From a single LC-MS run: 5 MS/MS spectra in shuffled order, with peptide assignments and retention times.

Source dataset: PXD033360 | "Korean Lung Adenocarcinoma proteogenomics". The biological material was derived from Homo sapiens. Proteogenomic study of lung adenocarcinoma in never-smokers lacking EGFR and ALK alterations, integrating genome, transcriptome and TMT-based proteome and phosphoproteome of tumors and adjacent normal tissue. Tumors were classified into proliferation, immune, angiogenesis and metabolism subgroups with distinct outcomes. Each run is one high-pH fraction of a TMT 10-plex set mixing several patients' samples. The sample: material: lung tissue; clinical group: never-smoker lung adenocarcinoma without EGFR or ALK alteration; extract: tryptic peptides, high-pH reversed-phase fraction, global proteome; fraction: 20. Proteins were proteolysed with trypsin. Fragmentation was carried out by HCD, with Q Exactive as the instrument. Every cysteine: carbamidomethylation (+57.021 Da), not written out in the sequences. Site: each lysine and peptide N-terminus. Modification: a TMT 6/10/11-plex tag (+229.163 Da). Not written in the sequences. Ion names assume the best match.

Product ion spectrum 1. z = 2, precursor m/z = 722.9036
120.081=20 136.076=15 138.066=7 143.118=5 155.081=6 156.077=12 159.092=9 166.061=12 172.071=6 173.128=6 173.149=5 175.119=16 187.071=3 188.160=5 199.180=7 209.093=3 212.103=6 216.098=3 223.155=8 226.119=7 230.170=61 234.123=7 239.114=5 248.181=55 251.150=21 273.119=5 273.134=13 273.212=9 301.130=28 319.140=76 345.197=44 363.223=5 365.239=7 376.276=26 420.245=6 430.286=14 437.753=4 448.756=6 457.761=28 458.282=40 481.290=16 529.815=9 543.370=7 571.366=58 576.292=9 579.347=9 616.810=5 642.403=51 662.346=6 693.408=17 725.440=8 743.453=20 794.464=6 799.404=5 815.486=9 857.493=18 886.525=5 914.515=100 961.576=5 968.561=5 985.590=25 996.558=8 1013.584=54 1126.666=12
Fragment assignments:
y2 +HY	319.14
b1 +D	345.20
b2 +I	458.28
b3 +L	571.37
b4 +A	642.40
b5 +T	743.45
b6 +N	857.49
b7 +G	914.52
b8 +V	1013.58
b9 +I	1126.67
y2-H2O	301.13
b5-H2O	725.44
b8-NH3	996.56
a2	430.29
a3	543.37
a7	886.53
a8	985.59
internal-NG	172.07
internal-TN	216.10
internal-IH-CO	223.16
internal-IH	251.15
internal-TNG	273.12
imm(Y)	136.08
intact tag	230.17
Likeliest peptide: DILATNGVIHY
Conf.: almost certain
Elution time: 153.5 minutes

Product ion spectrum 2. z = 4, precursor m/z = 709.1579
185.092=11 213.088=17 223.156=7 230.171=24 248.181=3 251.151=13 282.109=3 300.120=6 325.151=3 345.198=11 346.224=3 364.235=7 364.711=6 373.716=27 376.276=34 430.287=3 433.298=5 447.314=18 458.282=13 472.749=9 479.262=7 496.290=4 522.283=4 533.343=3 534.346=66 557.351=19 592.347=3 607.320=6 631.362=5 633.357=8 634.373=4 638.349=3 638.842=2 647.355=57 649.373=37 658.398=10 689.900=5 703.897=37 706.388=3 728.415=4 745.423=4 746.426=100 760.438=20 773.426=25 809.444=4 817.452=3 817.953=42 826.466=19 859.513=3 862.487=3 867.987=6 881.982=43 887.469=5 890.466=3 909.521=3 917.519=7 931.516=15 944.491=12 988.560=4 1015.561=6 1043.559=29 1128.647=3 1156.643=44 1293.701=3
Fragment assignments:
y1 +K	376.28
y2 +A	447.31
y3 +S	534.35
y4 +D	649.37
y5 +P	746.43
y5²⁺	373.72
y6 +I	859.51
b1 +D	345.20
b2 +I	458.28
b3 +V	557.35
b4 +T	658.40
b5 +N(deam)	773.43
b6 +N	887.47
b7 +G	944.49
b8 +V	1043.56
b9 +I	1156.64
b10 +H	1293.70
b10²⁺	647.36
b11²⁺ +L	703.90
b12²⁺ +I	760.44
b13²⁺ +D	817.95
b14²⁺ +Q	881.98
b15²⁺ +V	931.52
y4-H2O	631.36
y5-H2O	728.42
y5-H2O²⁺	364.71
b10-H2O²⁺	638.35
b10-NH3²⁺	638.84
b13-NH3²⁺	809.44
a2	430.29
a8	1015.56
a9	1128.65
internal-PD-CO	185.09
internal-PD	213.09
internal-IH-CO	223.16
internal-IH	251.15
internal-PDS-H2O	282.11
internal-PDS	300.12
internal-IHL	364.24
internal-HLID	479.26
intact tag	230.17
Likeliest peptide: DIVTN(deam)NGVIHLIDQVLIPDSAK
Conf.: highly likely
Also possible: DIVTNN(deam)GVIHLIDQVLIPDSAK (less likely)
Localization is not certain.
Elution time: 179.8 minutes

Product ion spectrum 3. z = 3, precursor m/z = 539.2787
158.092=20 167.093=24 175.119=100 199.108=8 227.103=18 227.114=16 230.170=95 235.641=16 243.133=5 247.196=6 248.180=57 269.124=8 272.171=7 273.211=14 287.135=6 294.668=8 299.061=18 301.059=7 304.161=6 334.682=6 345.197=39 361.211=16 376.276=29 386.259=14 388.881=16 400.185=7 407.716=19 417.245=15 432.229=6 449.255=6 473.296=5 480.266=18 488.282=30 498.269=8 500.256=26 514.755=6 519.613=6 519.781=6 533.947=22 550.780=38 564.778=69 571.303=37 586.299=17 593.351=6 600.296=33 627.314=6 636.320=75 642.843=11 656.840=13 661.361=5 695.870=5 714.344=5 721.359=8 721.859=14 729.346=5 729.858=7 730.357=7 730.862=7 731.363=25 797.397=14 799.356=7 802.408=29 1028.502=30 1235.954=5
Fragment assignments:
y1 +R	175.12
y2 +E	304.16
y3 +L	417.25
y4 +A	488.28
y6 +NE	731.36
y7 +A	802.41
y9 +PE	1028.50
y9²⁺	514.76
y11²⁺ +SR	636.32
b1 +N(deam)	345.20
b2 +S	432.23
b3²⁺ +R	294.67
b5²⁺ +PE	407.72
b7²⁺ +AN	500.26
b8²⁺ +E	564.78
b9²⁺ +A	600.30
b10²⁺ +L	656.84
b11²⁺ +E	721.36
y1-NH3	158.09
y2-NH3	287.14
y4-H2O²⁺	235.64
y6-NH3	714.34
y11-H2O²⁺	627.31
b3-NH3	571.30
b4-NH3²⁺	334.68
b5-NH3	797.40
internal-PE-CO	199.11
internal-PE	227.10
internal-LE	243.13
intact tag	230.17
Likeliest peptide: N(deam)SRPEANEALER
Conf.: almost certain
Elution time: 83.1 minutes

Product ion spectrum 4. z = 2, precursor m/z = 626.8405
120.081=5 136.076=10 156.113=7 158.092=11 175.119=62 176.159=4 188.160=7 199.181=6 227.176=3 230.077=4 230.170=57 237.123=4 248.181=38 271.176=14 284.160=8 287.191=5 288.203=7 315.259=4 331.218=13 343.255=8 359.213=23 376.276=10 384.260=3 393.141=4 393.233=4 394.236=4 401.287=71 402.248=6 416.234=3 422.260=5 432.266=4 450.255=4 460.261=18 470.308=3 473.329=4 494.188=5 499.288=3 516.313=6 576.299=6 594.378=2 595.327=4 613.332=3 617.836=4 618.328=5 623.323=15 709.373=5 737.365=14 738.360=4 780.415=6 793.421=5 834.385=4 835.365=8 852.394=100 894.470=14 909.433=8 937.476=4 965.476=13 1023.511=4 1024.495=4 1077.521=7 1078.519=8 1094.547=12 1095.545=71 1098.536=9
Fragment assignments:
y1 +R	175.12
y2 +I	288.20
y3 +I	401.29
y4 +N(deam)	516.31
y6 +YN	793.42
y7 +T	894.47
b1 +E	359.21
b2 +T	460.26
b3 +Y	623.32
b4 +N	737.37
b5 +N(deam)	852.39
b6 +I	965.48
y1-NH3	158.09
y2-NH3	271.18
y3-NH3	384.26
y4-NH3	499.29
y5-NH3	613.33
b5-H2O	834.39
b5-NH3	835.37
a1	331.22
a2	432.27
a3	595.33
a4	709.37
precursor-H2O²⁺	617.84
precursor-NH3²⁺	618.33
internal-II-CO	199.18
internal-II	227.18
internal-NN(deam)	230.08
internal-YNN(deam)	393.14
internal-TYNN(deam)	494.19
imm(Y)	136.08
intact tag	230.17
Likeliest peptide: ETYNN(deam)IIR
Conf.: almost certain
Elution time: 120.5 minutes

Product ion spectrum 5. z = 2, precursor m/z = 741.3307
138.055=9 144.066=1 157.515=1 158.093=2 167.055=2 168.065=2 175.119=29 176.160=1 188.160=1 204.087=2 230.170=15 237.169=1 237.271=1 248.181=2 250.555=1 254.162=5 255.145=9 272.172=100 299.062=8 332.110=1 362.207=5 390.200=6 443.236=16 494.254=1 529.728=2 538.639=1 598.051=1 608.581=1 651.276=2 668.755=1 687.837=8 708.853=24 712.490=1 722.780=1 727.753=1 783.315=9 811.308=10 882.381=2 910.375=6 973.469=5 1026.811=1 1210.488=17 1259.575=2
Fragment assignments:
y1 +R	175.12
y2 +P	272.17
b1 +C	390.20
b3 +CT	651.28
b4 +C	811.31
b5 +V	910.38
b9	1210.49
y1-NH3	158.09
y2-H2O	254.16
y2-NH3	255.15
a1	362.21
a4	783.32
a5	882.38
intact tag	230.17
Likeliest peptide: CCTCVGAGDPR
Conf.: almost certain
Elution time: 85.5 minutes